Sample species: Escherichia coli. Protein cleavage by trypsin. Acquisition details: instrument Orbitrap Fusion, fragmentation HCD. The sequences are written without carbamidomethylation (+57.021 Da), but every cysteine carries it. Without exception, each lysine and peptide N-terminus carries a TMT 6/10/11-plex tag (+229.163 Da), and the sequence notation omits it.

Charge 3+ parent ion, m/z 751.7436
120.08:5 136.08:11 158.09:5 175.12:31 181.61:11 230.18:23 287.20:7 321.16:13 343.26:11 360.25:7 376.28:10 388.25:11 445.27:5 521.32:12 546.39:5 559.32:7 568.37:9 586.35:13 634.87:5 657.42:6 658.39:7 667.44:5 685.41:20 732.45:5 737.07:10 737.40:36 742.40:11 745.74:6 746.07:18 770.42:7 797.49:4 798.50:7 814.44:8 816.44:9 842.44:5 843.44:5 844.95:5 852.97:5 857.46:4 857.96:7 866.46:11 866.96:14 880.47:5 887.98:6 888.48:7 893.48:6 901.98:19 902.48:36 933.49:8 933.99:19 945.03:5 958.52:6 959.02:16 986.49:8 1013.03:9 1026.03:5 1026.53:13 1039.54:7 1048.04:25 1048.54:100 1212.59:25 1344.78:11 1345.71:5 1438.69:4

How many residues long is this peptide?
Number of residues: 18.

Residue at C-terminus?
Arginine, i.e. R.

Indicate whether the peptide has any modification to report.
No modifications to list.

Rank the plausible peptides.
GTPTVISRPESEFTAIYR
Posterior probability: 99%
Close rivals: none

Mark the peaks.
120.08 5 immonium F
136.08 11 immonium Y
158.09 5 y1-17
175.12 31 y1
181.61 11 n/a
230.18 23 n/a
287.20 7 n/a
321.16 13 y2-17
343.26 11 n/a
360.25 7 a2
376.28 10 n/a
388.25 11 b2
445.27 5 n/a
521.32 12 b8^2+
546.39 5 n/a
559.32 7 n/a
568.37 9 n/a
586.35 13 b4
634.87 5 n/a
657.42 6 a5
658.39 7 n/a
667.44 5 n/a
685.41 20 b5
732.45 5 n/a
737.07 10 n/a
737.40 36 n/a
742.40 11 b12^2+
745.74 6 p-18^3+
746.07 18 p-17^3+
770.42 7 y6
797.49 4 n/a
798.50 7 b6
814.44 8 n/a
816.44 9 n/a
842.44 5 n/a
843.44 5 n/a
844.95 5 n/a
852.97 5 n/a
857.46 4 b14-18^2+
857.96 7 b14-17^2+
866.46 11 b14^2+
866.96 14 b14^2+ 13C
880.47 5 n/a
887.98 6 n/a
888.48 7 n/a
893.48 6 b15-17^2+
901.98 19 b15^2+
902.48 36 b15^2+ 13C
933.49 8 y16^2+
933.99 19 n/a
945.03 5 n/a
958.52 6 b16^2+
959.02 16 n/a
986.49 8 y8
1013.03 9 n/a
1026.03 5 n/a
1026.53 13 n/a
1039.54 7 n/a
1048.04 25 n/a
1048.54 100 n/a
1212.59 25 y10
1344.78 11 n/a
1345.71 5 n/a
1438.69 4 y12-17

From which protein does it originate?
Iron-sulfur cluster carrier protein (mrp, P0AF08), residues 326 to 343.

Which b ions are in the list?
b2, b4, b5, b6, b8, b12, b14, b15 and b16.

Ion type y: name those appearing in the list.
y1, y6, y8, y10 and y16.